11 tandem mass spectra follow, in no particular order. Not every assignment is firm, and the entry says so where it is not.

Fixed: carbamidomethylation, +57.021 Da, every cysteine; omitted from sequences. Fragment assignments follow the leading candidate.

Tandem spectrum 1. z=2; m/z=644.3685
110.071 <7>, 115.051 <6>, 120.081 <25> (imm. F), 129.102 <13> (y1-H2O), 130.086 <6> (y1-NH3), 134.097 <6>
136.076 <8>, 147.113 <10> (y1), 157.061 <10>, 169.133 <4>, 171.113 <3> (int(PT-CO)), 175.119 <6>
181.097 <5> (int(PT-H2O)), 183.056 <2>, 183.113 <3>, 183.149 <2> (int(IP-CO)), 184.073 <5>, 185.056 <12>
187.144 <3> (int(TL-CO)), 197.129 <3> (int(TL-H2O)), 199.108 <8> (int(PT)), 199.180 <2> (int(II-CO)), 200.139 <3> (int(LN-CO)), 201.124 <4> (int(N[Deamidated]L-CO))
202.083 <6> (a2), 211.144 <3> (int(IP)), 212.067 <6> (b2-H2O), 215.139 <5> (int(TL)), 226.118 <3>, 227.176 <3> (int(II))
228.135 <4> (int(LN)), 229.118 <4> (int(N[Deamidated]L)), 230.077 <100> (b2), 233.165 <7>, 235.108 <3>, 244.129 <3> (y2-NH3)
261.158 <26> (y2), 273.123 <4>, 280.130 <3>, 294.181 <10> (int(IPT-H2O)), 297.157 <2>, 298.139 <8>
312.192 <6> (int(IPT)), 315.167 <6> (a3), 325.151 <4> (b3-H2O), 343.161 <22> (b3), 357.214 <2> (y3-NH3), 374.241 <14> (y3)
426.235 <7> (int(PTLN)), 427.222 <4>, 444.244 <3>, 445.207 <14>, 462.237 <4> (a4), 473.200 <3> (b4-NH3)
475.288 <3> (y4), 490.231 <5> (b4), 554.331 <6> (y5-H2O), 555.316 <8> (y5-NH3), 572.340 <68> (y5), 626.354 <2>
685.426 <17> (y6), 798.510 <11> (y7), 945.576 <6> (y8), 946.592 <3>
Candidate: NN[Deamidated]LFIIPTLNK
Probability: 0.80
Alternative assignments: N[Deamidated]NLFIIPTLNK, probability 0.20

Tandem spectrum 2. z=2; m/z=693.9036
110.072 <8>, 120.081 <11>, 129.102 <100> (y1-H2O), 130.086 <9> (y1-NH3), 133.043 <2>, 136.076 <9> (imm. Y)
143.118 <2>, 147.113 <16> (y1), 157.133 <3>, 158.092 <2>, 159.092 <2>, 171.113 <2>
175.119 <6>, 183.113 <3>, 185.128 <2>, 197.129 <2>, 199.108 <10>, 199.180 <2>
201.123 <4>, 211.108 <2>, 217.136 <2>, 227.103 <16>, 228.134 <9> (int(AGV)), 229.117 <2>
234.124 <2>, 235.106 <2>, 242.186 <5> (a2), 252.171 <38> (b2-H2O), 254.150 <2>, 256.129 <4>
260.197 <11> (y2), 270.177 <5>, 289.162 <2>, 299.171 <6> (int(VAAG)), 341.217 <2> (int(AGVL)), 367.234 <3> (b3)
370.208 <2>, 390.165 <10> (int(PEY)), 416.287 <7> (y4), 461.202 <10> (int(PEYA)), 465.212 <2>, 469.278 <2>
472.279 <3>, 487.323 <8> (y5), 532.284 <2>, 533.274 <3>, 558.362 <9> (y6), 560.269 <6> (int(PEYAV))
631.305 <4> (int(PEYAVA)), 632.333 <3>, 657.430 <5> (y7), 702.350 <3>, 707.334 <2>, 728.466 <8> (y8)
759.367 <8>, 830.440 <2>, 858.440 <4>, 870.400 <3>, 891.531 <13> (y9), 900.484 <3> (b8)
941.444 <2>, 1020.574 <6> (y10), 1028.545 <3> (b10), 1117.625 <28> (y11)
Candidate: [Formyl]-LKPEYAVAAGVLK
Probability: 0.90
Mods: formylation on the N-terminus | Monoisotopic mass: 1385.7919 Da | Explained intensity: 70%

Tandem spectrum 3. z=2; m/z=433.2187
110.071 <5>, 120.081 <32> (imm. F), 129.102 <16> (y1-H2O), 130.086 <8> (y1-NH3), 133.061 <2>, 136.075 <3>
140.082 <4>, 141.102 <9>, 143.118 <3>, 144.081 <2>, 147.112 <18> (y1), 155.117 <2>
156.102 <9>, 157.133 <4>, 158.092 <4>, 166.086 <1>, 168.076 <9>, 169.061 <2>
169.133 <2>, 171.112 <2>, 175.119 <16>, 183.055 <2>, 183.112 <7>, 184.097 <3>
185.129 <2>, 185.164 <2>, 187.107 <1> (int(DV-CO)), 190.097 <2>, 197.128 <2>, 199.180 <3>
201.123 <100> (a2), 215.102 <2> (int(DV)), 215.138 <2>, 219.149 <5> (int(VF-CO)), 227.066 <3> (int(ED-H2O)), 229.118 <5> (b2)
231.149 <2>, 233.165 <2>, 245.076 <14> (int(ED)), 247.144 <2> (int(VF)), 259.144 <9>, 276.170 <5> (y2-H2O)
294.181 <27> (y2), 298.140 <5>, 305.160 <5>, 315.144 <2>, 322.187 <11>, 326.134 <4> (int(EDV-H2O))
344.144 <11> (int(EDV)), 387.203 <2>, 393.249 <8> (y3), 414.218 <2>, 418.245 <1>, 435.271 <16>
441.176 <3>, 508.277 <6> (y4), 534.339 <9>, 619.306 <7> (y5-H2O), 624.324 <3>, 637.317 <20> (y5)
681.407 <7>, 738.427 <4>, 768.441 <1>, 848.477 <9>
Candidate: DIEDVFK
Probability: 0.99
Mods: none | Monoisotopic mass: 864.4229 Da | Explained intensity: 60%

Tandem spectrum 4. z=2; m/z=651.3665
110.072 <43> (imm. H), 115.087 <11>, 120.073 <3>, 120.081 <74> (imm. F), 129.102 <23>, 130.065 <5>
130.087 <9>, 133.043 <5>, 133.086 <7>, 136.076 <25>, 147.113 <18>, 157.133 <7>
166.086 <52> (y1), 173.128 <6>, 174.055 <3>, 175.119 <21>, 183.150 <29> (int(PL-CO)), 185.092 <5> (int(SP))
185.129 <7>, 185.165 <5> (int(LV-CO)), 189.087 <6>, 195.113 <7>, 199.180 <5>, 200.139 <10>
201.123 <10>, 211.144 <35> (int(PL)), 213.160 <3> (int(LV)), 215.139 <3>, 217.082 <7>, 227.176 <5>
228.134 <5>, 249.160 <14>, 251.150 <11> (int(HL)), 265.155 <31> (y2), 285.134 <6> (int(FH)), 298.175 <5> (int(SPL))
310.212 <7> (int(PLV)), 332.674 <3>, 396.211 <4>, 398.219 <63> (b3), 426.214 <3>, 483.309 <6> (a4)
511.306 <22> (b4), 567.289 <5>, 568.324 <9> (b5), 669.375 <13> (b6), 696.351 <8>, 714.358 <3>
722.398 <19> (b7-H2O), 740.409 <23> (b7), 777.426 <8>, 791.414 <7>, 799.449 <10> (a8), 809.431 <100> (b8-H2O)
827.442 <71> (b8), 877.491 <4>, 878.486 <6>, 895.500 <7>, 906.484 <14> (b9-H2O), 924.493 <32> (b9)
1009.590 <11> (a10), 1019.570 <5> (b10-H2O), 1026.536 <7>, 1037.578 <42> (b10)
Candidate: IFHLGTASPLVF
Probability: 0.99
Mods: none | Monoisotopic mass: 1300.7180 Da | Explained intensity: 72%

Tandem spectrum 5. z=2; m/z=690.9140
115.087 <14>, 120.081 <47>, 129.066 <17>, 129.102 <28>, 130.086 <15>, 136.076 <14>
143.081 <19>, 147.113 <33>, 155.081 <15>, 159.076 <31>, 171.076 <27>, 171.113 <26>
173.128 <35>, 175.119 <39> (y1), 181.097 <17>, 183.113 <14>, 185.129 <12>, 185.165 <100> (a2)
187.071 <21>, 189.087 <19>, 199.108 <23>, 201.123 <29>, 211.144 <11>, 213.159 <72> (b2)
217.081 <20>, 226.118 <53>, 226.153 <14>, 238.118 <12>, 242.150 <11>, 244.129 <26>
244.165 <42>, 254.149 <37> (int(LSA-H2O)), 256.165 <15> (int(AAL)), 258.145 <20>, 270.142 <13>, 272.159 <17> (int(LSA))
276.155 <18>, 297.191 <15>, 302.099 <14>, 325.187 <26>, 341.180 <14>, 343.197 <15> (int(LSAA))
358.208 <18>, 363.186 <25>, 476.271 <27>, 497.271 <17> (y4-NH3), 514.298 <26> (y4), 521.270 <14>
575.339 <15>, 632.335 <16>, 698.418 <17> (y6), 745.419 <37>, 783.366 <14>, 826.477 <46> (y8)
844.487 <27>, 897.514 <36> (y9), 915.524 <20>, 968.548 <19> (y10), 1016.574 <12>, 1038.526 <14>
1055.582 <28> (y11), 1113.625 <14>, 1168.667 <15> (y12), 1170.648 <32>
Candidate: LVLSAAGAALPLER
Probability: 0.99
Mods: none | Monoisotopic mass: 1379.8136 Da | Explained intensity: 32%

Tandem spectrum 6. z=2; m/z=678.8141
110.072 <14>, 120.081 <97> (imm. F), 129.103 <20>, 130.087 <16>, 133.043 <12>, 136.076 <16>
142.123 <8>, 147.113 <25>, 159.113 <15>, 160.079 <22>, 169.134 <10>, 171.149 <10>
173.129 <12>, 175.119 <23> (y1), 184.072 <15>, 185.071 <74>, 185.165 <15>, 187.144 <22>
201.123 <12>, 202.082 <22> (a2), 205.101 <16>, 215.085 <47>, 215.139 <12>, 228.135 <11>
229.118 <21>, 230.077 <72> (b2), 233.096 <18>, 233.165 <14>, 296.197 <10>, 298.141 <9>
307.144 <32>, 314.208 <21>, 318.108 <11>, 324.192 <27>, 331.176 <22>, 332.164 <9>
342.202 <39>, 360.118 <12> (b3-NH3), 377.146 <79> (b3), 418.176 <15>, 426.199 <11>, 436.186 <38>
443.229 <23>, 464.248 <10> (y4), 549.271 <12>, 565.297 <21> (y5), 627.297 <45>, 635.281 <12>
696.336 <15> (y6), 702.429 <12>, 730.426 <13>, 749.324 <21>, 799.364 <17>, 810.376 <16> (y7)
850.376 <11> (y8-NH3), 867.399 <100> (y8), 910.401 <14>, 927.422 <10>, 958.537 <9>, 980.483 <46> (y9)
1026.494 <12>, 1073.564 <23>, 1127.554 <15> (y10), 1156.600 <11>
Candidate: NDFLGNMTTTSR
Probability: 0.99
Mods: none | Monoisotopic mass: 1355.6140 Da | Explained intensity: 37%

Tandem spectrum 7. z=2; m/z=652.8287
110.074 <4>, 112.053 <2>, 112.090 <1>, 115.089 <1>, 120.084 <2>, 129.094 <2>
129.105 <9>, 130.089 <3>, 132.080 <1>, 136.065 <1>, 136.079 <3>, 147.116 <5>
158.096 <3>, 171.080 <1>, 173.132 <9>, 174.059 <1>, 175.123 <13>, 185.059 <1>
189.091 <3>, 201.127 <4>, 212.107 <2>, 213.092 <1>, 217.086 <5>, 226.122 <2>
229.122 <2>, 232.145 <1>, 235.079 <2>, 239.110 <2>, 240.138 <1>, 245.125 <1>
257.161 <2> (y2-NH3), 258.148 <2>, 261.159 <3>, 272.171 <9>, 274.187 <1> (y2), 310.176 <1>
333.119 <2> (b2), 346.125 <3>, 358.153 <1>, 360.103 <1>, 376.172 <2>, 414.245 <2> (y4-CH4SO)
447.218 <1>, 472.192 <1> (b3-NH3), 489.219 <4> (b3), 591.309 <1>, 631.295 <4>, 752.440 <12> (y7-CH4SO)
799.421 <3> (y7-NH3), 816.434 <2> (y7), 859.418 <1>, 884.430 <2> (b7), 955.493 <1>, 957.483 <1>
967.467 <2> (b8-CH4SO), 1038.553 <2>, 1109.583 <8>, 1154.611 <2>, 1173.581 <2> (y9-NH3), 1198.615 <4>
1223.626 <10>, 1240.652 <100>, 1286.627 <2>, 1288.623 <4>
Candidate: NW[Dioxidation]RPQIGM[Oxidation]VR
Probability: 0.40

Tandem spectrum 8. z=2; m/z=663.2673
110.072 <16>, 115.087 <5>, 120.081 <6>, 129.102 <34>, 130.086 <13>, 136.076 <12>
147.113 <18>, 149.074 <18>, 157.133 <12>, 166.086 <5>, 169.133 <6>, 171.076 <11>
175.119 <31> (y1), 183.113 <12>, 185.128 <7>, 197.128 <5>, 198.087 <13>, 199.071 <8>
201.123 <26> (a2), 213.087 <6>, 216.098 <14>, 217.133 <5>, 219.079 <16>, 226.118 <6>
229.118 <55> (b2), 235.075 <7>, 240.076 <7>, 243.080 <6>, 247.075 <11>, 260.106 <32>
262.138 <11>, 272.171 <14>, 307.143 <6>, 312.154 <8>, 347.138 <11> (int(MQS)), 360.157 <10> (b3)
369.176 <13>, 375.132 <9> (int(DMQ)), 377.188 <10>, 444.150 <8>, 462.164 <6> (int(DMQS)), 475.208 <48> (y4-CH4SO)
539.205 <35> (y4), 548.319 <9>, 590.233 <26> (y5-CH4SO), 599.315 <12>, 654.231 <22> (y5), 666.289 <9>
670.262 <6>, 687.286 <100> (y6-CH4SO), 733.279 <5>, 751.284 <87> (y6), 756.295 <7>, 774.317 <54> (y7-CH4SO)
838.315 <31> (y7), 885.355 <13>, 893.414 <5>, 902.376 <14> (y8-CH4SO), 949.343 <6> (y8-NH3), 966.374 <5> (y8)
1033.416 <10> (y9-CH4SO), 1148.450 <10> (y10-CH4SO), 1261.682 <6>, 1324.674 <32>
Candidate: IDMQSPN[Deamidated]GCM[Oxidation]R
Probability: 0.99
Mods: deamidation on N7 and oxidation on M10 | Monoisotopic mass: 1324.5210 Da | Explained intensity: 55%

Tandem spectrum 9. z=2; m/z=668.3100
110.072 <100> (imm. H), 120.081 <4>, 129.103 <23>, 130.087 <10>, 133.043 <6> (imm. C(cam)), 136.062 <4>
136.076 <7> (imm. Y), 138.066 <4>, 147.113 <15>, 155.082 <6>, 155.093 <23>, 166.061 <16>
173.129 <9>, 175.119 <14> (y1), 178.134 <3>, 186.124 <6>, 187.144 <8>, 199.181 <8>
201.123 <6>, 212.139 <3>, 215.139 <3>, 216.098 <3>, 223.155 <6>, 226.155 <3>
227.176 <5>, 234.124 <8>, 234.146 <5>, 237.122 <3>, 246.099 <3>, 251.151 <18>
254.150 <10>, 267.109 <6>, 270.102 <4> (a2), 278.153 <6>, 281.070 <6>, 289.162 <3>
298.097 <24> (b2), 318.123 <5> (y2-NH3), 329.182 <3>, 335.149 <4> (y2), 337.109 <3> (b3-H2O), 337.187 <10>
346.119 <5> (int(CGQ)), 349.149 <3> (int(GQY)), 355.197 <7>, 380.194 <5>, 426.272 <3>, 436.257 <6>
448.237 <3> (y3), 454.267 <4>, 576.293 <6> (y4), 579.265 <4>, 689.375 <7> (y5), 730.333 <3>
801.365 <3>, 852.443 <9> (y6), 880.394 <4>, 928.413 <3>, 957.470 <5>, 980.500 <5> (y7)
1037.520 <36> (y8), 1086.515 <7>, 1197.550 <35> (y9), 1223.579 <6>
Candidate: HCGQYLQICR as its M+1 isotope
Probability: 0.99
Mods: only the fixed ones | Monoisotopic mass: 1333.6020 Da | Explained intensity: 47%

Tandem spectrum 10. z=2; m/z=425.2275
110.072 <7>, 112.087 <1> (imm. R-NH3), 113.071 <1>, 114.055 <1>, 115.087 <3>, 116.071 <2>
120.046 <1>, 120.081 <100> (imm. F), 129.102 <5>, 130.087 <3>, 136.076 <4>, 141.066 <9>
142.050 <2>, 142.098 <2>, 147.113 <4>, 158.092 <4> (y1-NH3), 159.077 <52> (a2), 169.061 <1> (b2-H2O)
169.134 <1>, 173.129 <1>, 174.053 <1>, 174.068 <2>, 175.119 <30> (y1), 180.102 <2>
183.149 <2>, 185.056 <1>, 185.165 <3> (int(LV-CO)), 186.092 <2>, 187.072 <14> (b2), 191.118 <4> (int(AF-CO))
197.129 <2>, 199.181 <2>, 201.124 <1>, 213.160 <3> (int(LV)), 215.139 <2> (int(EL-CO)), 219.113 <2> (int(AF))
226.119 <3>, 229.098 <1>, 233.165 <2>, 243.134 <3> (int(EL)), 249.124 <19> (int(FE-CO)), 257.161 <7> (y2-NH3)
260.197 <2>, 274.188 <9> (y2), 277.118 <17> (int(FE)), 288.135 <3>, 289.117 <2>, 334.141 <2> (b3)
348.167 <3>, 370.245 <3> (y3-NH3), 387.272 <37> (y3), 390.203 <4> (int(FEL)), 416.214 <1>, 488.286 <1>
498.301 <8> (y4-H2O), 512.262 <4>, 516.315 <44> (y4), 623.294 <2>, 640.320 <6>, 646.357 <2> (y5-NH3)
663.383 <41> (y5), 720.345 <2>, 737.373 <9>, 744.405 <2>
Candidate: DAFELVR
Probability: 0.99
Mods: none | Monoisotopic mass: 848.4392 Da | Explained intensity: 80%

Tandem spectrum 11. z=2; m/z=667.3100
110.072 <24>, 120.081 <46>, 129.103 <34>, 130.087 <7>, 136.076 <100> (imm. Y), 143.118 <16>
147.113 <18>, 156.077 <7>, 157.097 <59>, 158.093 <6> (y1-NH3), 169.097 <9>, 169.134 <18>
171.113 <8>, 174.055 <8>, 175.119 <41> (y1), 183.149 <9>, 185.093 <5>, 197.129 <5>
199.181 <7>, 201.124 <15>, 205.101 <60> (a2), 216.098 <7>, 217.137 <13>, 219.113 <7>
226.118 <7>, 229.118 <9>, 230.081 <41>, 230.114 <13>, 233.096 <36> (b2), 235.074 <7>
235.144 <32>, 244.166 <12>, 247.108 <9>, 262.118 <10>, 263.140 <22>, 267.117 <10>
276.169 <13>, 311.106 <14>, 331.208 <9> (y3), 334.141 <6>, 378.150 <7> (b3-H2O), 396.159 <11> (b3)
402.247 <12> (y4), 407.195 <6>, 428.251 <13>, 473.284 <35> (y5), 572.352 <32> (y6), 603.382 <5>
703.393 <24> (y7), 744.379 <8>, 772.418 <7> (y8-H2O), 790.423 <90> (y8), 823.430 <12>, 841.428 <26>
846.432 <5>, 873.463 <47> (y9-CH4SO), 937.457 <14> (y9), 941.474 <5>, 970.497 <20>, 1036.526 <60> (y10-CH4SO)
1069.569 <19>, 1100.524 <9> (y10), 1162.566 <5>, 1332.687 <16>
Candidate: TMYM[Oxidation]SMVAAGVR as its M+1 isotope
Probability: 0.99
Mods: oxidation on M4 | Monoisotopic mass: 1331.6036 Da | Explained intensity: 47%

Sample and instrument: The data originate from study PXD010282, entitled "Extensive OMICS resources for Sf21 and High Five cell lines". Species listed for the study: Spodoptera frugiperda and Trichoplusia ni. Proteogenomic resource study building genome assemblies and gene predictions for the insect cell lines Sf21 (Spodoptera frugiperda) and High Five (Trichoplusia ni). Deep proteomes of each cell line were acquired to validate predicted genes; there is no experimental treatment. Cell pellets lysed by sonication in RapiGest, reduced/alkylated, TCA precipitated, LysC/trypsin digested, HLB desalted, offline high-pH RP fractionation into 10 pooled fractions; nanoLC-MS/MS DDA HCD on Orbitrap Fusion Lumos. Proteolytic enzyme: trypsin. Fragments with a clear isotope pattern were recalculated as singly charged ions.